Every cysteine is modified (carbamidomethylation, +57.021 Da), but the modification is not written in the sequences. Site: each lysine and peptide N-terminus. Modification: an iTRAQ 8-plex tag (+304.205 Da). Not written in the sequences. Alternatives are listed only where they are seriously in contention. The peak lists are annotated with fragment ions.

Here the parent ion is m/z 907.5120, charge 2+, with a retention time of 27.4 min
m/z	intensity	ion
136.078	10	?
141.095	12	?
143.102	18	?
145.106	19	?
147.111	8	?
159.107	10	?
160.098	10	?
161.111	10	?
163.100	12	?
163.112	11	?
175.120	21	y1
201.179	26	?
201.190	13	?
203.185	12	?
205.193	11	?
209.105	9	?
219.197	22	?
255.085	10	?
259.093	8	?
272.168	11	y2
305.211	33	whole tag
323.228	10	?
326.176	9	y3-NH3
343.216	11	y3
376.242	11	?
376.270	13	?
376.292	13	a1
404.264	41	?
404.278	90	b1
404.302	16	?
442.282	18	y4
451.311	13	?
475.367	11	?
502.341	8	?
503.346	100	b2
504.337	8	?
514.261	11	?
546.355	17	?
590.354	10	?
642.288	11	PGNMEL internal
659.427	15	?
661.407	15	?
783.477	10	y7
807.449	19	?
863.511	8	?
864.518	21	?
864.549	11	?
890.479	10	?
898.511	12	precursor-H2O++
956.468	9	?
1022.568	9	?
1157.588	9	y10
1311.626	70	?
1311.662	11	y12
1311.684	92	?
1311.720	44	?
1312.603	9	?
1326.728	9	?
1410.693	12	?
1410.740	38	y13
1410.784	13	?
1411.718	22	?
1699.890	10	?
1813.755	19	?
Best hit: VVPGNMELVEVAPR 99%
Mods: only the fixed ones
Calculated monoisotopic mass: 1813.0075 Da
Precursor error: +1.1 ppm
Share of listed intensity explained: 33%
Bond coverage: 8 of 13
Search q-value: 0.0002

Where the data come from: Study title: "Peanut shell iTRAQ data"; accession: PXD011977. The sample was prepared from Arachis hypogaea. Sample conditions: run type: fraction series; material: shell; extract: high-pH reversed-phase peptide fraction; itraq channels: mixed treatment conditions. Digestion of the proteins employed trypsin. The measurements were made on TripleTOF 5600.